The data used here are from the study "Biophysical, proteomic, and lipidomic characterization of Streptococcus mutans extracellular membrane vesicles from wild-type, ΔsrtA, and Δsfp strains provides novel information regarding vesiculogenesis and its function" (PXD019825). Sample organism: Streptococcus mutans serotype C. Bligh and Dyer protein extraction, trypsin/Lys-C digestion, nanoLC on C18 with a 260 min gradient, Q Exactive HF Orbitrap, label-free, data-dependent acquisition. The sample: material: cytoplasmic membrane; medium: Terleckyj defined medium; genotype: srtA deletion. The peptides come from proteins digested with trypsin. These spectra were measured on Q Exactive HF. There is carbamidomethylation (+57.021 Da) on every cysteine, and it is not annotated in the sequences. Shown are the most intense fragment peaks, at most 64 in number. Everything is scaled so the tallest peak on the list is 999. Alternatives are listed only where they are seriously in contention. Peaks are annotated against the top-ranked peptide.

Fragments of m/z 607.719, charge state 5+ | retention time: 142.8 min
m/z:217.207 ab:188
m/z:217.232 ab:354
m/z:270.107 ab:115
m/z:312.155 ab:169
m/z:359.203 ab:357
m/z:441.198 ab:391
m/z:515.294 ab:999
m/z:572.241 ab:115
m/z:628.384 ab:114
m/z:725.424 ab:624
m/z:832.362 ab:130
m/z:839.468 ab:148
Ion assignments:
y3	359.203
y5	515.294
y6	628.384
y7	725.424
y8	839.468
int PDG	270.107
int PVD	312.155
int PVED	441.198
int PVEDM	572.241
Top candidate: IVPVEDMPYLPDGTPVDIMLNPLGVPSR (prob. 0.60)
Measured neutral mass: 3033.559 Da